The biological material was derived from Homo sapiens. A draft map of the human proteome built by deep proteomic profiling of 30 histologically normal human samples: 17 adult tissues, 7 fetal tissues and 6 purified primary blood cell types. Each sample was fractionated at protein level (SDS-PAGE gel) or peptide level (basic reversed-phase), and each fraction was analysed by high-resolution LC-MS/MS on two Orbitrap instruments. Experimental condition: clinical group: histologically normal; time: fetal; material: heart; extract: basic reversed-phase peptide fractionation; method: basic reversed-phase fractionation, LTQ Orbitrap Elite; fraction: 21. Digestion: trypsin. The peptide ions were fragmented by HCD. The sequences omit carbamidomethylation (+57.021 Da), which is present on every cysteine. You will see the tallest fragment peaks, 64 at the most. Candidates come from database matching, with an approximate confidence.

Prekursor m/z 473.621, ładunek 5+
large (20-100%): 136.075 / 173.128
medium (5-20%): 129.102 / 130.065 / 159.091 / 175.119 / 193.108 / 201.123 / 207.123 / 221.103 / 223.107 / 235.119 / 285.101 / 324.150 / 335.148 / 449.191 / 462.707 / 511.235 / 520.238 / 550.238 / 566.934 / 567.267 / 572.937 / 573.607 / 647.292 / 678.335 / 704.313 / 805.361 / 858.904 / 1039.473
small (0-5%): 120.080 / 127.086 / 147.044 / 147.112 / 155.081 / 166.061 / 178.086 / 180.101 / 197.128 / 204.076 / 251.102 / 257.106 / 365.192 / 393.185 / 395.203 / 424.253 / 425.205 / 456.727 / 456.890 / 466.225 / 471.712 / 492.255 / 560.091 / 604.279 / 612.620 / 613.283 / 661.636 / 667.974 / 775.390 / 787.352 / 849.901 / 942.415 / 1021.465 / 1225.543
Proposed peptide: YSIM[+15.9949]HPGTHVWPHTGPTNCR (confident, 99%)
Explained intensity: 78%; Cleavages seen: 12 of 19; Source protein: Aspartyl/asparaginyl beta-hydroxylase (ASPH, Q12797); Protein positions: 667-686; Protein's organism: Homo sapiens; Neutral mass: 2363.069 Da; Order not shown by the fragments: Y1-S2, I3-H5, P6-V10
Marked peaks: 127.086 is int(PG-CO); 136.075 is Y immonium; 155.081 is int(PG); 159.091 is W immonium; 173.128 is int(SI-CO); 175.119 is y1; 201.123 is int(SI); 207.123 is int(HP-CO); 223.107 is a2; 235.119 is int(HP); 251.102 is b2; 257.106 is int(M[+15.9949]H-CO); 285.101 is int(M[+15.9949]H); 324.150 is y5²⁺; 335.148 is y2; 393.185 is int(HPGT); 395.203 is int(GTHV); 449.191 is y3; 462.707 is y8-H2O²⁺; 471.712 is y8²⁺; 492.255 is int(PGTHV); 511.235 is y9-H2O²⁺; 520.238 is y9²⁺; 550.238 is y4; 572.937 is y15³⁺; 604.279 is y10-H2O²⁺; 613.283 is y10²⁺; 647.292 is y5; 678.335 is int(PGTHVW); 704.313 is y6; 787.352 is y7-H2O; 805.361 is y7; 849.901 is y15-H2O²⁺; 858.904 is y15²⁺; 942.415 is y8; 1021.465 is y9-H2O; 1039.473 is y9; 1225.543 is y10